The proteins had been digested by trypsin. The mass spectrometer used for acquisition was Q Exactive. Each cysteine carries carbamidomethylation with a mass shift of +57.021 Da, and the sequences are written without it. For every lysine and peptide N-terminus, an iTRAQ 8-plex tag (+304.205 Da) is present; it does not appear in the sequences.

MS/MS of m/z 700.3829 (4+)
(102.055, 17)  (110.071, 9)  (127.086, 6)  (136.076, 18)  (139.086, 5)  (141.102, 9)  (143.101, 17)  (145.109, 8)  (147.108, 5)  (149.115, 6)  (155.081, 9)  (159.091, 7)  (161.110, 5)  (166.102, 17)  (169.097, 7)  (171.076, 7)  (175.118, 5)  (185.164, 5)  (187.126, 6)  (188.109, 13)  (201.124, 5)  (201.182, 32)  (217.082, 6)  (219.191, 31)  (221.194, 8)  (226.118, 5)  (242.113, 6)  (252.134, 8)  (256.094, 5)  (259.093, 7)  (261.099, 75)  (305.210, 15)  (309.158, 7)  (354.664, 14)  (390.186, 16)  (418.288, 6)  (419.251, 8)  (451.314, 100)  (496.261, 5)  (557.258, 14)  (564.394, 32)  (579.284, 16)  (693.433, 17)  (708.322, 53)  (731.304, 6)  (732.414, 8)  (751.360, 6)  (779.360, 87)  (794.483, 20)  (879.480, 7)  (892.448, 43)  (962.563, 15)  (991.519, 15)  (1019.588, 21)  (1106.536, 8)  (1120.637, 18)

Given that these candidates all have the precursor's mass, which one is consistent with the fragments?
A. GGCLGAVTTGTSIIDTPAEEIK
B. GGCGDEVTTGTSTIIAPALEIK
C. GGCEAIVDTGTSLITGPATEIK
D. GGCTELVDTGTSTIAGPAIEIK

Answer: C
The matched b and y ions number 5 for A, 5 for B, 14 for C and 5 for D.

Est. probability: 99%
Explained peaks: y1 451.314, b5 779.360, b4 708.322, b6 892.448, y2 564.394, y7 1019.588, y4 794.483, y8 1120.637, E immonium 102.055, y3 693.433, b3 579.284, intact tag 305.210, y6 962.563, b7 991.519, int. PA-CO 141.102, int. GP 155.081, b8 1106.536, b2 419.251, int. PA 169.097, int. GP-CO 127.086, a5 751.360, int. GPA 226.118